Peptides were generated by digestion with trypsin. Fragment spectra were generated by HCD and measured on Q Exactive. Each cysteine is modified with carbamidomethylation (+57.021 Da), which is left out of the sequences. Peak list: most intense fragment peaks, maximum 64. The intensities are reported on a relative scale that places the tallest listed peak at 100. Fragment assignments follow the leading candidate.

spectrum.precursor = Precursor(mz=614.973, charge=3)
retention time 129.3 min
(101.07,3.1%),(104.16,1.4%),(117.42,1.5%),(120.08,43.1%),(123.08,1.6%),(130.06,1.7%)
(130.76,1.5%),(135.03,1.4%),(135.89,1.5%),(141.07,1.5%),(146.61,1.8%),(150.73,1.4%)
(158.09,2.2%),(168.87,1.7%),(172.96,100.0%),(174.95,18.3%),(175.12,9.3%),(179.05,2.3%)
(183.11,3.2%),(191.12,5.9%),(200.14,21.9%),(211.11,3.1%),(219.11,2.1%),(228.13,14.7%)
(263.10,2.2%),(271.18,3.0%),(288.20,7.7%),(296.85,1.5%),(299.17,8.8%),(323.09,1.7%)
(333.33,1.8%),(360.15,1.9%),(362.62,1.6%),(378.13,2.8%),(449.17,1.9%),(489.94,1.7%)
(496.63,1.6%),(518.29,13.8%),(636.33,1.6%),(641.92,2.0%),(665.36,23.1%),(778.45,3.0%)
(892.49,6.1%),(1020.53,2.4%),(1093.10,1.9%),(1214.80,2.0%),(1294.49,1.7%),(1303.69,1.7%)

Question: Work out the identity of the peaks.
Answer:
- 175.12: y1
- 288.20: y2
- 518.29: y4
- 665.36: y5
- 778.45: y6
- 892.49: y7
- 228.13: b2
- 299.17: b3
- 158.09: y1-NH3
- 211.11: b2-NH3
- 200.14: a2
- 271.18: a3
- 191.12: AF-CO internal
- 219.11: AF internal
- 263.10: FD internal
- 378.13: FDD internal
- 449.17: AFDD internal
- 101.07: Imm-Q
- 120.08: Imm-F

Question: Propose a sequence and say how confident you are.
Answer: NLAFDDFQNLFTELR
Conf.: very high

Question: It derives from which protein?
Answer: BMA-PLST-1 (Bma-plst-1, A0A0H5S723), residues 114 to 128 (shared; other genes: 1).

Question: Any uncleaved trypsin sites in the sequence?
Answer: Zero missed sites.

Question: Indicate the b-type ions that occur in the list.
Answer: b2 and b3.